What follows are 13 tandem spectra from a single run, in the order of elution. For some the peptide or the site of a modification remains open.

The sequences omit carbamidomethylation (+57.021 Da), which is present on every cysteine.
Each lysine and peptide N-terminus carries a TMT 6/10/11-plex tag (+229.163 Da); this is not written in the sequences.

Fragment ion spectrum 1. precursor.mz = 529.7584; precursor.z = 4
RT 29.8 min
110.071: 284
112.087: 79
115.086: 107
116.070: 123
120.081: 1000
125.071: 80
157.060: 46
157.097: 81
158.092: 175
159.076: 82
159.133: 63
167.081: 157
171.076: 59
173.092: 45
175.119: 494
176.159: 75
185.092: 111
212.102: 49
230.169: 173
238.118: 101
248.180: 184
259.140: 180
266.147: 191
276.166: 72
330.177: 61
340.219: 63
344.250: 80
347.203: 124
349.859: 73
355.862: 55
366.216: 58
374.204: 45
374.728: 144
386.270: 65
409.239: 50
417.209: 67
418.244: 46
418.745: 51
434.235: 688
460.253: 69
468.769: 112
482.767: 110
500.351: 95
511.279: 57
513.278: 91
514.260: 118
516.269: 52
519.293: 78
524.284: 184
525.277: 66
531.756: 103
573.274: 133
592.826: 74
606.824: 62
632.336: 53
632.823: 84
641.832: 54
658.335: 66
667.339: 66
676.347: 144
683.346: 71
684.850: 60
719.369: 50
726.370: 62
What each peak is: 175.119 [y1 +R]; 276.166 [y2 +T]; 347.203 [y3 +A]; 434.235 [y4 +S]; 266.147 [y5(2+) +P]; 632.336 [y6 +T]; 719.369 [y7 +S]; 386.270 [b1 +R]; 340.219 [b3(2+) +RH]; 531.756 [b6(2+) +S[+79.9663]SE]; 158.092 [y1-NH3]; 259.140 [y2-NH3]; 330.177 [y3-NH3]; 417.209 [y4-NH3]; 513.278 [y5-H2O]; 514.260 [y5-NH3]; 374.728 [b4-H3PO4(2+)]; 418.244 [b5-H3PO4(2+)]; 482.767 [b6-H3PO4(2+)]; 573.274 [b7-H2O(2+)]; 606.824 [b8-H3PO4(2+)]; 157.097 [int. PS-CO]; 159.076 [int. SA]; 167.081 [int. PS-H2O]; 173.092 [int. AT]; 185.092 [int. PS]; 110.071 [immonium H]; 112.087 [immonium R-NH3]; 120.081 [immonium F]; 230.169 [whole tag]
Shortlist:
1. RRHS[+79.9663]SETFSSTPSATR - 90%
2. RRHSS[+79.9663]ETFSSTPSATR - 5%
Positional isomers that this scan does not fully resolve.
Calculated mass: 2115.0061 Da
Precursor error: -0.8 ppm
Measured neutral mass: 2115.004 Da
Order not fixed by the main ion series: R2-H3, S4-E6, T7-S9

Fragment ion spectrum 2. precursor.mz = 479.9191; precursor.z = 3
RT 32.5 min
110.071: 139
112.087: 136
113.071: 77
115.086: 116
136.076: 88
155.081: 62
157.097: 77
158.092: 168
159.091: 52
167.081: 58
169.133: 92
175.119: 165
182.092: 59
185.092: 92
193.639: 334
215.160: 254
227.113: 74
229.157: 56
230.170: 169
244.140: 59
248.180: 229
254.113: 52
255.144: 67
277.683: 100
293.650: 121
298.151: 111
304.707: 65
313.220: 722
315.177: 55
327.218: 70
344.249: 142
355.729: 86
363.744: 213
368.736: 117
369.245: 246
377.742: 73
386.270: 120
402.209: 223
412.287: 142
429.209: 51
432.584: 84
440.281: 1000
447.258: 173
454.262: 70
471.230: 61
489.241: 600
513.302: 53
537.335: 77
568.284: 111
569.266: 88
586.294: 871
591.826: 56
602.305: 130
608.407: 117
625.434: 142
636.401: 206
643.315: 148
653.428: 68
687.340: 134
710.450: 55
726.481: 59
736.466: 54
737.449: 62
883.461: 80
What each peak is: 175.119 [y1 +R]; 386.270 [b1 +R]; 193.639 [b1(2+)]; 229.157 [b2(2+) +A]; 277.683 [b3(2+) +P]; 653.428 [b4 +V]; 327.218 [b4(2+)]; 377.742 [b5(2+) +T]; 513.302 [b8(2+) +PSS]; 158.092 [y1-NH3]; 244.140 [y2-H3PO4]; 315.177 [y3-H3PO4]; 402.209 [y4-H3PO4]; 489.241 [y5-H3PO4]; 586.294 [y6-H3PO4]; 293.650 [y6-H3PO4(2+)]; 687.340 [y7-H3PO4]; 883.461 [y9-H3PO4]; 440.281 [b2-NH3]; 537.335 [b3-NH3]; 636.401 [b4-NH3]; 736.466 [b5-H2O]; 737.449 [b5-NH3]; 368.736 [b5-H2O(2+)]; 625.434 [a4]; 447.258 [p-H3PO4(3+)]; 157.097 [int. PS-CO]; 167.081 [int. PS-H2O]; 185.092 [int. PS]; 112.087 [immonium R-NH3]; 230.170 [whole tag]
Shortlist:
1. RAPVTPSSAS[+79.9663]R - 80%
2. RAPVTPSS[+79.9663]ASR - 15%
Positional isomers that this scan does not fully resolve.
Measured neutral mass: 1436.735 Da

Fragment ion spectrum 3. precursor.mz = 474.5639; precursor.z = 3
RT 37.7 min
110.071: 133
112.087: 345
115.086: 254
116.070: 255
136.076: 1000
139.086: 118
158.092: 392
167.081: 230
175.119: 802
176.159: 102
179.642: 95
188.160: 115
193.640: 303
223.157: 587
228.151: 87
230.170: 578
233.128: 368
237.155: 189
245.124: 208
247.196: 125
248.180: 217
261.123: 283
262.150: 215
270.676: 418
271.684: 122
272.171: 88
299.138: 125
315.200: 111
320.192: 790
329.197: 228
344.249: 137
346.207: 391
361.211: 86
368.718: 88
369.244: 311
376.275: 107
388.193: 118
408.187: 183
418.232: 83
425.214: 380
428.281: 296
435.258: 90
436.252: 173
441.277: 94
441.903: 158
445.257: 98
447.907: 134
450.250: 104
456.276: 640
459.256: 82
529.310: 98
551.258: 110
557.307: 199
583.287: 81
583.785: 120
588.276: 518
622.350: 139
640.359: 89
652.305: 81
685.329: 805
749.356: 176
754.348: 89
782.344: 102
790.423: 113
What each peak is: 175.119 [y1 +R]; 262.150 [y2 +S]; 425.214 [y3 +Y]; 588.276 [y4 +Y]; 685.329 [y5 +P]; 193.640 [b1(2+) +R]; 237.155 [b2(2+) +S]; 158.092 [y1-NH3]; 245.124 [y2-NH3]; 408.187 [y3-NH3]; 754.348 [y6-H3PO4]; 456.276 [b2-NH3]; 228.151 [b2-H2O(2+)]; 320.192 [b4-H3PO4(2+)]; 368.718 [b5-H3PO4(2+)]; 450.250 [b6-H3PO4(2+)]; 441.903 [p-H3PO4(3+)]; 233.128 [int. PY-CO]; 261.123 [int. PY]; 112.087 [immonium R-NH3]; 136.076 [immonium Y]; 230.170 [whole tag]
Shortlist:
1. RSPS[+79.9663]PYYSR - 98%
Calculated mass: 1420.6703 Da
Precursor error: -0.3 ppm
Measured neutral mass: 1420.670 Da
Order not fixed by the main ion series: P3-S4

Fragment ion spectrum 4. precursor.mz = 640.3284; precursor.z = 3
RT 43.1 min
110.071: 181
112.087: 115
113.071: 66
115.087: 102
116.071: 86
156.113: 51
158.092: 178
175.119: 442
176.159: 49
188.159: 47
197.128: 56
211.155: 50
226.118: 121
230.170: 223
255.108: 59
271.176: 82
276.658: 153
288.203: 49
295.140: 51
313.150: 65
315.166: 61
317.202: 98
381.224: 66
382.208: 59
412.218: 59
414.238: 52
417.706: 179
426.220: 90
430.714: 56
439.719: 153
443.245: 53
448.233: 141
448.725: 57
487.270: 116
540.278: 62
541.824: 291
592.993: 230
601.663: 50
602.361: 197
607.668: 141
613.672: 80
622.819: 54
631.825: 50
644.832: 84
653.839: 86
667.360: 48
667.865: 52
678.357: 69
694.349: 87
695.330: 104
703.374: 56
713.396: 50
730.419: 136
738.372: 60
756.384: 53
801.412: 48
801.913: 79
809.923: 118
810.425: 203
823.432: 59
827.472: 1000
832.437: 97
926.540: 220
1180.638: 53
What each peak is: 175.119 [y1 +R]; 288.203 [y2 +I]; 602.361 [y5 +SVQ]; 730.419 [y6 +Q]; 827.472 [y7 +P]; 414.238 [y7(2+)]; 926.540 [y8 +V]; 541.824 [y9(2+) +R]; 667.865 [y11(2+) +HD]; 317.202 [b1 +S]; 158.092 [y1-NH3]; 271.176 [y2-NH3]; 713.396 [y6-NH3]; 1180.638 [y10-NH3]; 487.270 [b3-H3PO4]; 448.233 [b6-H3PO4(2+)]; 653.839 [b10-H3PO4(2+)]; 703.374 [b11-H3PO4(2+)]; 607.668 [p-H3PO4(3+)]; 197.128 [int. VP]; 226.118 [int. PQ]; 295.140 [int. PQS-H2O]; 313.150 [int. PQS]; 315.166 [int. QSV]; 412.218 [int. VPQS]; 540.278 [int. PQSVQ]; 110.071 [immonium H]; 112.087 [immonium R-NH3]; 230.170 [whole tag]
Shortlist:
1. STS[+79.9663]HDRVPQSVQIR - 50%
2. ST[+79.9663]SHDRVPQSVQIR - 45%
3. S[+79.9663]TSHDRVPQSVQIR - 5%
Positional isomers that this scan does not fully resolve.
Measured neutral mass: 1917.963 Da

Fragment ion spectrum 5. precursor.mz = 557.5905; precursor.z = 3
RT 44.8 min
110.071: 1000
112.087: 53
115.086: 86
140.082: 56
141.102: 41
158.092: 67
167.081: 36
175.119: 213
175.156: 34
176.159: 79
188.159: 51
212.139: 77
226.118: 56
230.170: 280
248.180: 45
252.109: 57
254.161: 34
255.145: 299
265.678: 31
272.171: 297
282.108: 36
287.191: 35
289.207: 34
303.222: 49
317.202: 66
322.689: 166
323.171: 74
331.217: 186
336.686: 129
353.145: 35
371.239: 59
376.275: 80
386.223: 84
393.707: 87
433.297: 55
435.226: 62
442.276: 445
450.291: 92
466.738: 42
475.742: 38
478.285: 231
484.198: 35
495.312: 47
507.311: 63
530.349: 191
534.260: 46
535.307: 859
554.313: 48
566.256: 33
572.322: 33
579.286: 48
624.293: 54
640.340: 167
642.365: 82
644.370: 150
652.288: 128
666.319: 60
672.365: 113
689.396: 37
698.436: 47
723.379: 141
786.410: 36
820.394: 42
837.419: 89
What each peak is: 175.119 [y1 +R]; 272.171 [y2 +P]; 371.239 [y3 +V]; 442.276 [y4 +A]; 331.217 [b1 +T]; 478.285 [b2 +F]; 535.307 [b3 +G]; 672.365 [b4 +H]; 336.686 [b4(2+)]; 786.410 [b5 +N]; 393.707 [b5(2+)]; 158.092 [y1-NH3]; 254.161 [y2-H2O]; 255.145 [y2-NH3]; 640.340 [y6-CH4SO]; 435.226 [b6-H3PO4(2+)]; 566.256 [b8-H3PO4(2+)]; 303.222 [a1]; 450.291 [a2]; 507.311 [a3]; 644.370 [a4]; 252.109 [int. HN]; 110.071 [immonium H]; 112.087 [immonium R-NH3]; 230.170 [whole tag]
Shortlist:
1. TFGHNT[+79.9663]M[+15.9949]DAVPR - 99%
Calculated mass: 1669.7486 Da
Precursor error: +0.6 ppm
Measured neutral mass: 1669.750 Da
Order not fixed by the main ion series: T6-D8

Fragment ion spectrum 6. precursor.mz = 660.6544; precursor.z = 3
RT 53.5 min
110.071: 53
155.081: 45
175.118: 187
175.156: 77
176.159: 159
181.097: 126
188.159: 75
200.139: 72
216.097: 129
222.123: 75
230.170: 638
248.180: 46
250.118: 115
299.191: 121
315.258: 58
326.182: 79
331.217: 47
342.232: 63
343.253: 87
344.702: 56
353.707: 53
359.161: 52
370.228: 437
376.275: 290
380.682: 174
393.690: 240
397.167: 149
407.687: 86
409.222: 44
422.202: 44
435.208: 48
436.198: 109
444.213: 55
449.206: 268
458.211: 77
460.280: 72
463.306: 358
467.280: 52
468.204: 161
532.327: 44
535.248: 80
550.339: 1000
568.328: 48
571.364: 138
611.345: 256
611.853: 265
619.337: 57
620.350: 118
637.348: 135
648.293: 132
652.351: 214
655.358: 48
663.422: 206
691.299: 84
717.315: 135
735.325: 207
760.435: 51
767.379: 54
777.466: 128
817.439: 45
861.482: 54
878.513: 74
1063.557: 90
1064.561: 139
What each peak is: 376.275 [y1 +K]; 463.306 [y2 +S]; 550.339 [y3 +S]; 663.422 [y4 +I]; 777.466 [y5 +N]; 878.513 [y6 +T]; 397.167 [b1 +S[+79.9663]]; 468.204 [b2 +A]; 532.327 [y3-H2O]; 760.435 [y5-NH3]; 861.482 [y6-NH3]; 370.228 [b2-H3PO4]; 467.280 [b3-H3PO4]; 568.328 [b4-H3PO4]; 648.293 [b4-H2O]; 735.325 [b5-H3PO4]; 230.170 [whole tag]
Shortlist:
1. S[+79.9663]APTS[+79.9663]PTATNISSK - 70%
2. S[+79.9663]APTSPT[+79.9663]ATNISSK - 25%
Positional isomers that this scan does not fully resolve.
Measured neutral mass: 1978.941 Da

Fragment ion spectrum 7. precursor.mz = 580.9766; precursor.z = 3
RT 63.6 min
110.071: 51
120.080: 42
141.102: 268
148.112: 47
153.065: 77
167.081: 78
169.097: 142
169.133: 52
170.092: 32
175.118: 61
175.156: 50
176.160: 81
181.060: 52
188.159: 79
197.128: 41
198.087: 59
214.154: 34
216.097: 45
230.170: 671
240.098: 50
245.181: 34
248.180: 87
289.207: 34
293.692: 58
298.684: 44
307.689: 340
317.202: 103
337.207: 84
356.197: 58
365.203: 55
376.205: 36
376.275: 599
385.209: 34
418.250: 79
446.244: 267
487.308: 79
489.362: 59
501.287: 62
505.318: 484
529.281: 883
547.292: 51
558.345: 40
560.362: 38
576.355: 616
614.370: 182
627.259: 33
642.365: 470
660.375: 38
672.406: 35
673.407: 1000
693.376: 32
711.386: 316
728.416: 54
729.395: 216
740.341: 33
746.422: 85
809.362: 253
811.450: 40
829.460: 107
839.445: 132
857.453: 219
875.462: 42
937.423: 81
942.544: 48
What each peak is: 376.275 [y1 +K]; 505.318 [y2 +E]; 576.355 [y3 +A]; 673.407 [y4 +P]; 337.207 [y4(2+)]; 317.202 [b1 +S]; 446.244 [b2 +E]; 627.259 [b3 +T[+79.9663]]; 740.341 [b4 +L]; 487.308 [y2-H2O]; 558.345 [y3-H2O]; 529.281 [b3-H3PO4]; 642.365 [b4-H3PO4]; 729.395 [b5-H3PO4]; 809.362 [b5-H2O]; 857.453 [b6-H3PO4]; 937.423 [b6-H2O]; 289.207 [a1]; 418.250 [a2]; 141.102 [int. PA-CO]; 169.097 [int. PA]; 198.087 [int. SQ-H2O]; 216.097 [int. SQ]; 230.170 [whole tag]
Shortlist:
1. SET[+79.9663]LSQLPAEK - 95%
Calculated mass: 1739.9112 Da
Precursor error: -1.9 ppm
Measured neutral mass: 1739.908 Da
Order not fixed by the main ion series: S5-L7

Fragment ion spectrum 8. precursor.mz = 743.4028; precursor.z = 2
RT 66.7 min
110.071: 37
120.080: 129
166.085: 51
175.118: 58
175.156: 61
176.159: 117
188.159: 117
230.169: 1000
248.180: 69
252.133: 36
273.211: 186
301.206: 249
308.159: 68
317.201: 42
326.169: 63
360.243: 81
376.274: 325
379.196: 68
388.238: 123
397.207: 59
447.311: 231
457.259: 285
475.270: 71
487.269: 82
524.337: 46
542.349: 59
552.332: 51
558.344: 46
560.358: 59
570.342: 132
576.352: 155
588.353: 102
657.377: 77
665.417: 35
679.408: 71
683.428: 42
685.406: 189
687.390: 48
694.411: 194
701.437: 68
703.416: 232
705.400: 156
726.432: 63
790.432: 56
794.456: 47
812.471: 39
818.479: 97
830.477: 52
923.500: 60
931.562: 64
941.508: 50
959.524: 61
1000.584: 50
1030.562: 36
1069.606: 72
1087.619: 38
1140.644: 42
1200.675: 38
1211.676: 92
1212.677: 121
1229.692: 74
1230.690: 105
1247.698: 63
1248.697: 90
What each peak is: 376.274 [y1 +K]; 447.311 [y2 +A]; 576.352 [y3 +E]; 705.400 [y4 +E]; 818.479 [y5 +I]; 931.562 [y6 +L]; 301.206 [b1 +A]; 388.238 [b2 +S]; 558.344 [y3-H2O]; 687.390 [y4-H2O]; 1000.584 [y7-H3PO4]; 1087.619 [y8-H3PO4]; 457.259 [b3-H3PO4]; 570.342 [b4-H3PO4]; 683.428 [b5-H3PO4]; 812.471 [b6-H3PO4]; 941.508 [b7-H3PO4]; 273.211 [a1]; 360.243 [a2]; 694.411 [p-H3PO4(2+)]; 230.169 [whole tag]
Shortlist:
1. ASS[+79.9663]LIEEAK - 99%
Calculated mass: 1484.7893 Da
Precursor error: +1.2 ppm
Measured neutral mass: 1484.791 Da
Order not fixed by the main ion series: none

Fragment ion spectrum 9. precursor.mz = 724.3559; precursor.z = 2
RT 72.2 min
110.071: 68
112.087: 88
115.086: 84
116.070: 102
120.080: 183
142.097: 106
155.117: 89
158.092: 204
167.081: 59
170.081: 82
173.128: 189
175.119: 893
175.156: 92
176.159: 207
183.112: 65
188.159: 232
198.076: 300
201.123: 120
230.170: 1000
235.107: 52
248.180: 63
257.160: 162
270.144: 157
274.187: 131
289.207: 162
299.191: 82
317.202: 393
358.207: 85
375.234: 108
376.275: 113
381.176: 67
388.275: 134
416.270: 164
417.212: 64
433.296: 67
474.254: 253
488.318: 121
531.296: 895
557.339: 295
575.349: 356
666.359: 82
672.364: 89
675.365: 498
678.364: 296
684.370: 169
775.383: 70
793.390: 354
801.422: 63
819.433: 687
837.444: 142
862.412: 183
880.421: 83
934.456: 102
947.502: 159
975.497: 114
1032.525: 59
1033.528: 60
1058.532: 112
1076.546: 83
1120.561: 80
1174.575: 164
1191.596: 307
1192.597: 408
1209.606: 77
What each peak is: 175.119 [y1 +R]; 274.187 [y2 +V]; 375.234 [y3 +T]; 488.318 [y4 +L]; 317.202 [b1 +S]; 416.270 [b2 +V]; 531.296 [b3 +D]; 678.364 [b4 +F]; 793.390 [b5 +D]; 158.092 [y1-NH3]; 257.160 [y2-NH3]; 358.207 [y3-NH3]; 557.339 [y5-H3PO4]; 672.364 [y6-H3PO4]; 819.433 [y7-H3PO4]; 934.456 [y8-H3PO4]; 1033.528 [y9-H3PO4]; 775.383 [b5-H2O]; 862.412 [b6-H3PO4]; 975.497 [b7-H3PO4]; 1076.546 [b8-H3PO4]; 289.207 [a1]; 388.275 [a2]; 675.365 [p-H3PO4(2+)]; 173.128 [int. TV-CO]; 183.112 [int. TV-H2O]; 201.123 [int. TV]; 112.087 [immonium R-NH3]; 120.080 [immonium F]; 230.170 [whole tag]
Shortlist:
1. SVDFDS[+79.9663]LTVR - 99%
Calculated mass: 1446.6959 Da
Precursor error: +1.0 ppm
Measured neutral mass: 1446.697 Da
Order not fixed by the main ion series: none

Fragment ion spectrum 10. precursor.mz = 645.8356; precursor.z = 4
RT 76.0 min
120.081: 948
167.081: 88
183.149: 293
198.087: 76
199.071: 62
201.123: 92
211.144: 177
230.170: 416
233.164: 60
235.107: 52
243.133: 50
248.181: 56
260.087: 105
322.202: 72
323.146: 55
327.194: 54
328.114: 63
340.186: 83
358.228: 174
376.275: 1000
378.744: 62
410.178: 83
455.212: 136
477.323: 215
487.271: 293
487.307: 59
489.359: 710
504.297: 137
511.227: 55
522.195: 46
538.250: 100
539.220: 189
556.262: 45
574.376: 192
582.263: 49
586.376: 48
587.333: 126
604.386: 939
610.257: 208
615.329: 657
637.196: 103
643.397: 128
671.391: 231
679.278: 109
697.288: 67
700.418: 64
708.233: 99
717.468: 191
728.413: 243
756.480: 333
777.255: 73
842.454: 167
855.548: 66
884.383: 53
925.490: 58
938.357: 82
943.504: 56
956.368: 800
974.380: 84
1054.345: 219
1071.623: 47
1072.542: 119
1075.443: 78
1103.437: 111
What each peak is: 376.275 [y1 +K]; 477.323 [y2 +T]; 574.376 [y3 +P]; 358.228 [b1 +Q]; 487.271 [b2 +E]; 615.329 [b3 +Q]; 728.413 [b4 +I]; 842.454 [b5 +N]; 943.504 [b6 +T]; 1072.542 [b7 +E]; 643.397 [y4-H3PO4]; 322.202 [y4-H3PO4(2+)]; 756.480 [y5-H3PO4]; 378.744 [y5-H3PO4(2+)]; 855.548 [y6-H3PO4]; 1071.623 [y8-H3PO4]; 925.490 [b6-H2O]; 587.333 [a3]; 700.418 [a4]; 340.186 [int. EPL]; 455.212 [int. PLED]; 556.262 [int. PLEDT]; 230.170 [whole tag]
Shortlist:
1. QEQINTEPLEDTVLS[+79.9663]PTK - 99%
Calculated mass: 2579.3137 Da
Precursor error: -0.2 ppm
Measured neutral mass: 2579.313 Da
Order not fixed by the main ion series: P8-S15

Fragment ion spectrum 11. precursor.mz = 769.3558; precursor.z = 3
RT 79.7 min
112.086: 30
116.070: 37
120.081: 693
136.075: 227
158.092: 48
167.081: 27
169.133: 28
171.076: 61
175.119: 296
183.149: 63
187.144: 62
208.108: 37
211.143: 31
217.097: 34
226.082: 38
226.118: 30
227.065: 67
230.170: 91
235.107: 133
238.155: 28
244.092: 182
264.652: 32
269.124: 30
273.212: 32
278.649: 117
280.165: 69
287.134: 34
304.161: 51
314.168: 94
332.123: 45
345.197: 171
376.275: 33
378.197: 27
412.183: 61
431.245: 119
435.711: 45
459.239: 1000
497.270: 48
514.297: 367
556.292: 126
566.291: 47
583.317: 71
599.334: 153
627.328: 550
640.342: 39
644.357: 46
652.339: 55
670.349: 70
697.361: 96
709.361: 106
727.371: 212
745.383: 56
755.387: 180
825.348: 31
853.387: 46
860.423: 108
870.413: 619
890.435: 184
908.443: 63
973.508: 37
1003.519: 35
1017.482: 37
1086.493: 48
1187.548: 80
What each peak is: 175.119 [y1 +R]; 304.161 [y2 +E]; 514.297 [y4 +PL]; 825.348 [y7 +GSS[+79.9663]]; 345.197 [b1 +D]; 459.239 [b2 +N]; 556.292 [b3 +P]; 627.328 [b4 +A]; 755.387 [b5 +Q]; 870.413 [b6 +D]; 1017.482 [b7 +F]; 158.092 [y1-NH3]; 287.134 [y2-NH3]; 497.270 [y4-NH3]; 583.317 [y5-H3PO4]; 670.349 [y6-H3PO4]; 727.371 [y7-H3PO4]; 890.435 [y8-H3PO4]; 1003.519 [y9-H3PO4]; 853.387 [b6-NH3]; 1187.548 [b9-H2O]; 431.245 [a2]; 599.334 [a4]; 183.149 [int. PL-CO]; 211.143 [int. PL]; 217.097 [int. FS-H2O]; 235.107 [int. FS]; 244.092 [int. QD]; 412.183 [int. PAQD]; 112.086 [immonium R-NH3]; 120.081 [immonium F]; 136.075 [immonium Y]; 230.170 [whole tag]
Shortlist:
1. DNPAQDFSTLYGSS[+79.9663]PLER - 95%
Calculated mass: 2305.0467 Da
Precursor error: -0.5 ppm
Measured neutral mass: 2305.046 Da
Order not fixed by the main ion series: S8-Y11, G12-S14, P15-L16

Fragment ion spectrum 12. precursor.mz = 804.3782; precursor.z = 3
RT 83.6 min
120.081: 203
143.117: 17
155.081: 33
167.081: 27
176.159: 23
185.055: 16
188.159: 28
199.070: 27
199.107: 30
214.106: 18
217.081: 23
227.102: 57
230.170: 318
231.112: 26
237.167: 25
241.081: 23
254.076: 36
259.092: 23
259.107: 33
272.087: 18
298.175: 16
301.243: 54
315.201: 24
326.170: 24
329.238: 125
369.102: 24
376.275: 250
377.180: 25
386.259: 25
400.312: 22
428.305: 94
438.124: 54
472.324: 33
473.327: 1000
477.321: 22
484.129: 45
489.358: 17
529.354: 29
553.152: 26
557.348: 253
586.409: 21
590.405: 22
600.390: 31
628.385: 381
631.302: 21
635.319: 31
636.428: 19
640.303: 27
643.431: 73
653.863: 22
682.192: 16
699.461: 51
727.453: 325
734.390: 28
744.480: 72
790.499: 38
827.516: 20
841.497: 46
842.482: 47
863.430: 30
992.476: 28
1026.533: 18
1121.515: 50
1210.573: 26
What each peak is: 376.275 [y1 +K]; 473.327 [y2 +P]; 237.167 [y2(2+)]; 586.409 [y3 +I]; 643.431 [y4 +G]; 790.499 [y5 +F]; 329.238 [b1 +V]; 428.305 [b2 +V]; 557.348 [b3 +E]; 628.385 [b4 +A]; 727.453 [b5 +V]; 841.497 [b6 +N]; 1026.533 [b8-NH3]; 301.243 [a1]; 400.312 [a2]; 529.354 [a3]; 600.390 [a4]; 699.461 [a5]; 120.081 [immonium F]; 230.170 [whole tag]
Shortlist:
1. VVEAVNSDS[+79.9663]DS[+79.9663]EFGIPK - 45%
2. VVEAVNS[+79.9663]DSDS[+79.9663]EFGIPK - 25%
3. VVEAVNS[+79.9663]DS[+79.9663]DSEFGIPK - 25%
Positional isomers that this scan does not fully resolve.
Measured neutral mass: 2410.113 Da

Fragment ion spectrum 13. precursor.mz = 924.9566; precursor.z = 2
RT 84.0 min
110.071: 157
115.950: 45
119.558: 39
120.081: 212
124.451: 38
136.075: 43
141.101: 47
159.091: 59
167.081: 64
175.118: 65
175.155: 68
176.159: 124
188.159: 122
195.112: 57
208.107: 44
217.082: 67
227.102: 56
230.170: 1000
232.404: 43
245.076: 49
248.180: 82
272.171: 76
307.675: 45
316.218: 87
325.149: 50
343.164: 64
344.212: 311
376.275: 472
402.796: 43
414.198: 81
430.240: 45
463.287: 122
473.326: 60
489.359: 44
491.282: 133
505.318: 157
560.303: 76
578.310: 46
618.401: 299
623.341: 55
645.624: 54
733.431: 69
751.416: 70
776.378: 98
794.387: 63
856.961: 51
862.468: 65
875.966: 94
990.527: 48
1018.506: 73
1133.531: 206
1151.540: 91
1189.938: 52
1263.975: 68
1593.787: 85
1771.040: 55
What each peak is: 376.275 [y1 +K]; 505.318 [y2 +E]; 618.401 [y3 +L]; 733.431 [y4 +D]; 862.468 [y5 +E]; 344.212 [b1 +N]; 491.282 [b2 +F]; 578.310 [b3 +S]; 560.303 [b3-H2O]; 776.378 [b5-H3PO4]; 1018.506 [b7-H3PO4]; 1133.531 [b8-H3PO4]; 316.218 [a1]; 463.287 [a2]; 875.966 [p-H3PO4(2+)]; 217.082 [int. ED-CO]; 245.076 [int. ED]; 120.081 [immonium F]; 230.170 [whole tag]
Shortlist:
1. NFSS[+79.9663]EIEDLEK - 85%
2. NFS[+79.9663]SEIEDLEK - 10%
Positional isomers that this scan does not fully resolve.
Calculated mass: 1847.8960 Da
Precursor error: +1.4 ppm
Measured neutral mass: 1847.899 Da
Order not fixed by the main ion series: S4-I6

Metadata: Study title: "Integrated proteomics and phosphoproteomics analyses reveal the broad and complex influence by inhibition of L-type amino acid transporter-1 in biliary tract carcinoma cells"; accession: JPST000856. Sample source (organism): Homo sapiens. Digest: trypsin. Tandem mass spectra were obtained on Q Exactive.